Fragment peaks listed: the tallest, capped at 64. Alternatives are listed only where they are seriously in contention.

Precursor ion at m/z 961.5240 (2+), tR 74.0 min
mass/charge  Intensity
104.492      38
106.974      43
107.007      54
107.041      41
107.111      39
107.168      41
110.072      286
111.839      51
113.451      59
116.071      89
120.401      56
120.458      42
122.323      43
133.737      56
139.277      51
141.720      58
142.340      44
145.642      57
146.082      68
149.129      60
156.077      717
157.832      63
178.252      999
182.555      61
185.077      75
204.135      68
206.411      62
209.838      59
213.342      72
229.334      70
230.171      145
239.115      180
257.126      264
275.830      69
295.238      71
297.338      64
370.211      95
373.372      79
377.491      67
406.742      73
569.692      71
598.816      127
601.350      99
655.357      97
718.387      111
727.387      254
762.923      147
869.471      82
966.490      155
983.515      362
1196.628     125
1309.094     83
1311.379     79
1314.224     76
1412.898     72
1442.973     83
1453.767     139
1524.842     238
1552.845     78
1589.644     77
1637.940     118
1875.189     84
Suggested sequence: [TMT6plex]-QERPQDAAAISGVLTH (0.99)
Modifications: a TMT 6/10/11-plex tag on the N-terminus
Share of listed intensity explained: 46%
Bond coverage: 8 of 15
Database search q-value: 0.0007
Protein match: RNAP delta factor (Dhaf_4845, B8FZ88)
Specificity: one end was not made by the enzyme
Residues the ladder does not order: Q1-E2, R3-D6, S11-G12
What each peak is: y1 +H 156.077; y2 +T 257.126; y3 +L 370.211; y14(2+) 718.387; b6 983.515; b9 +AAA 1196.628; b9(2+) 598.816; b10(2+) +I 655.357; b12 +SG 1453.767; b12(2+) 727.387; b13 +V 1552.845; y2-18 239.115; b6-17 966.490; a13 1524.842; H immonium 110.072; cleaved tag 230.171

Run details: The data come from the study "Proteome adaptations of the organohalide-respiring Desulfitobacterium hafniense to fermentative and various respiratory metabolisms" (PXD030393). Sample origin: Desulfitobacterium hafniense DCB-2. Sample conditions: strain: DCB-2; material: cells; extract: OFF-Gel peptide fraction; fraction: 05. Digest: trypsin. The measurements used Orbitrap Fusion Lumos as the mass spectrometer and HCD for fragmentation.